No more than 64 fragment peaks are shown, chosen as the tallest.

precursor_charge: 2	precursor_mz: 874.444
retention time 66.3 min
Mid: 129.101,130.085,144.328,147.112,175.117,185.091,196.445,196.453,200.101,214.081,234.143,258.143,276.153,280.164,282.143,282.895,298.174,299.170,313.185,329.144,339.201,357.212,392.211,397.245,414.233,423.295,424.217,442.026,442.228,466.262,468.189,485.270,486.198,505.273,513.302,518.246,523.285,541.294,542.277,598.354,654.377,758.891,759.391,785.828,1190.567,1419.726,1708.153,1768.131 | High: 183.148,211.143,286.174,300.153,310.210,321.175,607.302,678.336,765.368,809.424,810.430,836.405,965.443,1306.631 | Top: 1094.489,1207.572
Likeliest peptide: GSSPLVLEEASASQASSK
Chance of being right: 0.90
Formula: C72H122N20O30 | Share of listed intensity explained: 67% | Backbone bonds with an ion: 14 of 17 | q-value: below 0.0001 | Protein's organism: Sparus aurata
Annotated peaks: 147.112 (y1), 234.143 (y2), 321.175 (y3), 392.211 (y4), 607.302 (y6), 678.336 (y7), 765.368 (y8), 836.405 (y9), 965.443 (y10), 1094.489 (y11), 1207.572 (y12), 1306.631 (y13), 1419.726 (y14), 758.891 (y15 2+), 329.144 (b4), 442.228 (b5), 541.294 (b6), 654.377 (b7), 129.101 (y1-H2O), 130.085 (y1-NH3), 214.081 (b3-H2O), 424.217 (b5-H2O), 523.285 (b6-H2O), 414.233 (a5), 513.302 (a6), 183.148 (PL-CO internal), 185.091 (SP internal), 200.101 (QA internal), 211.143 (PL internal), 280.164 (SPL-H2O internal), 298.174 (SPL internal), 310.210 (PLV internal), 397.245 (SPLV internal), 423.295 (PLVL internal), 759.391 (y15 2+ iso1)

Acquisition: In terms of species, the sample is from Sparus aurata. Sample details: material: skin mucus; treatment: hypoxia. The sample was digested using trypsin. Analysis was carried out on Q Exactive.